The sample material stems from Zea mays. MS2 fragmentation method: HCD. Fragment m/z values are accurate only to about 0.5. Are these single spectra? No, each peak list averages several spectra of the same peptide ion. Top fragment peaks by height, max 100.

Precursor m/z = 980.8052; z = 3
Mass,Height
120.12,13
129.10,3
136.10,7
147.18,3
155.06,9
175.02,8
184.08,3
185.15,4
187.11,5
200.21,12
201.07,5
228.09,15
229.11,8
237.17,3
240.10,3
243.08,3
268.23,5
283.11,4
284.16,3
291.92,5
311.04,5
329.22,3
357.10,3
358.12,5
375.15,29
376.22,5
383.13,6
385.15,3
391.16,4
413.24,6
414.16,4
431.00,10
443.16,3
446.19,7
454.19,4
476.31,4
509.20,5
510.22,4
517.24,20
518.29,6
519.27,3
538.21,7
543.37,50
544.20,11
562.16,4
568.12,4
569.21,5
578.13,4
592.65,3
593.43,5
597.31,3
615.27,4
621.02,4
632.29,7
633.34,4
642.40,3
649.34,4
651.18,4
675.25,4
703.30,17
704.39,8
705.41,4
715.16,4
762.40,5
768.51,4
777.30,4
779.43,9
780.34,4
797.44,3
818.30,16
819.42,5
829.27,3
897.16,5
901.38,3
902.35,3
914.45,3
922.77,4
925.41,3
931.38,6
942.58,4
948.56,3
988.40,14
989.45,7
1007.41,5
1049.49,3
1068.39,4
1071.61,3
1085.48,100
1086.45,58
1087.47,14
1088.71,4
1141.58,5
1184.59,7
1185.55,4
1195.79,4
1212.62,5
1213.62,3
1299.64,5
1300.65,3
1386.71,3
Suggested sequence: NLFYLGAYQAAIN[Deamidated]NSDVPGLDADAAAER, low, 50% or NLFYLGAYQAAINN[Deamidated]SDVPGLDADAAAER, very low, 35% or NLFYLGAYQ[Deamidated]AAINNSDVPGLDADAAAER, very low, 10%
Too few site-determining ions to place the modification firmly.
Peak labels (top candidate):
ion	m/z
y1	175.02
y4	446.19
y5	517.24
y6	632.29
y7	703.30
y8	818.30
y9	931.38
y10	988.40
y11	1085.48
y11++	543.37
y12	1184.59
y13	1299.64
y14	1386.71
b2	228.09
b4	538.21
b7	779.43
b10	1141.58
y6-NH3	615.27
b8-NH3	925.41
a2	200.21
y3 or b3	375.15
imm. F	120.12
imm. Y	136.10
y5 M+1	518.29
y7 M+1	704.39
b7 M+1	780.34
y8 M+1	819.42
y10 M+1	989.45
y11 M+1	1086.45
y12 M+1	1185.55
y13 M+1	1300.65